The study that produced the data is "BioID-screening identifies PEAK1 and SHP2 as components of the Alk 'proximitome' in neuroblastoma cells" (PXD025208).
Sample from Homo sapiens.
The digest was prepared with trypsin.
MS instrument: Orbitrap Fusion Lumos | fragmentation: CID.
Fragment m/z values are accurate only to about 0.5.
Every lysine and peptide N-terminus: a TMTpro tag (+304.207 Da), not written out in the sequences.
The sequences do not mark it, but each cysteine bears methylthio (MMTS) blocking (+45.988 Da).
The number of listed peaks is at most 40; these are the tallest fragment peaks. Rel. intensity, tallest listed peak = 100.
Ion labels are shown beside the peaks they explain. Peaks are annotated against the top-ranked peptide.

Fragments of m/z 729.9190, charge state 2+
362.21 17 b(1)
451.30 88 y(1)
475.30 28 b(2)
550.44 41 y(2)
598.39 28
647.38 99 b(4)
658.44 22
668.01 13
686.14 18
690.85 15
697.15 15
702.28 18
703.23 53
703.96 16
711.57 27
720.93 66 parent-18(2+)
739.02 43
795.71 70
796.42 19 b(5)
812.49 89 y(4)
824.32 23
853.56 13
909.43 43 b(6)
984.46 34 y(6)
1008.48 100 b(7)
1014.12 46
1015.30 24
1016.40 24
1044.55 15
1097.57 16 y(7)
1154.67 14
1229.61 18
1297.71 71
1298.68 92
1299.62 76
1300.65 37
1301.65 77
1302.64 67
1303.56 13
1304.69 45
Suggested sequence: GLGDCLVK (prob. 99%)
Calculated monoisotopic mass: 1457.8231 Da; Bond coverage: 6 of 7; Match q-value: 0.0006; Observed mass: 1457.823 Da